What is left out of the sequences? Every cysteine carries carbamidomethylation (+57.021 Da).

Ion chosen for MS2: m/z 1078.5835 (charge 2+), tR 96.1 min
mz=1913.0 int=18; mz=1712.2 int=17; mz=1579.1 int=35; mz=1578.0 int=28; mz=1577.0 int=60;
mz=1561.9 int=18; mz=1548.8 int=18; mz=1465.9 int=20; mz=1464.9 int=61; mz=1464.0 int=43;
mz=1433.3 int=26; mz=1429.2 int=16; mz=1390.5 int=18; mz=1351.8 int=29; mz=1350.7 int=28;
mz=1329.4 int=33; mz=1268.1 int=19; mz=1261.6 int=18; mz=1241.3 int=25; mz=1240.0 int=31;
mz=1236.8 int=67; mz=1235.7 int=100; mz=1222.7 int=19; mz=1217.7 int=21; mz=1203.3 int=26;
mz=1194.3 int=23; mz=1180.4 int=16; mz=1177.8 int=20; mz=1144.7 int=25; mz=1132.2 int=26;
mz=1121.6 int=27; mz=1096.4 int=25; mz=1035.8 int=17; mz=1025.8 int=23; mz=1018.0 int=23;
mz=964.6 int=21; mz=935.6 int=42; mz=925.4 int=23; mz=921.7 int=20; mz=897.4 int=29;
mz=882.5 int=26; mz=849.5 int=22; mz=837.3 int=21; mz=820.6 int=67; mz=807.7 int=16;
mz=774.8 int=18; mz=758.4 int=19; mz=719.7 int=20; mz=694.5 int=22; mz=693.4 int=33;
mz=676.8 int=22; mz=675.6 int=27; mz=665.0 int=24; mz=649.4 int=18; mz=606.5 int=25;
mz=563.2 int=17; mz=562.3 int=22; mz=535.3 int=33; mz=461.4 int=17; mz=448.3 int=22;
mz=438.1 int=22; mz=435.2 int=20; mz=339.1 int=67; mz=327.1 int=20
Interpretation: [Gln->pyro-Glu]-QLNLKLLDNWDTLASTLSK
Certainty: 99%
Alternatives: none in contention
Mods: cyclisation to pyroglutamate on the N-terminus
Calculated mass: 2155.1525 Da
Error: -0.0 ppm
Matched intensity: 46%
Peaks accounted for:
448.3: y4
535.3: y5
606.5: y6
820.6: y8
935.6: y9
1121.6: y10
1235.7: y11
1350.7: y12
1464.0: y13
1577.0: y14
339.1: b3
693.4: b6
921.7: b8
1035.8: b9
1217.7: y11-H2O
435.2: b4-NH3
562.3: b5-H2O
675.6: b6-H2O
719.7: y7 or b12++
1236.8: y11 iso1
1351.8: y12 iso1
1578.0: y14 iso1

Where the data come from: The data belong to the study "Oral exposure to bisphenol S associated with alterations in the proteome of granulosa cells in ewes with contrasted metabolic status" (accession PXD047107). The biological material was derived from Ovis aries. The sample: strain: Ile-de-France; material: granulosa cells from preovulatory follicles; fraction: gel band 4. enzyme=trypsin. The experiment used LTQ Orbitrap Velos as its mass spectrometer. Fragment m/z values are accurate only to about 0.5.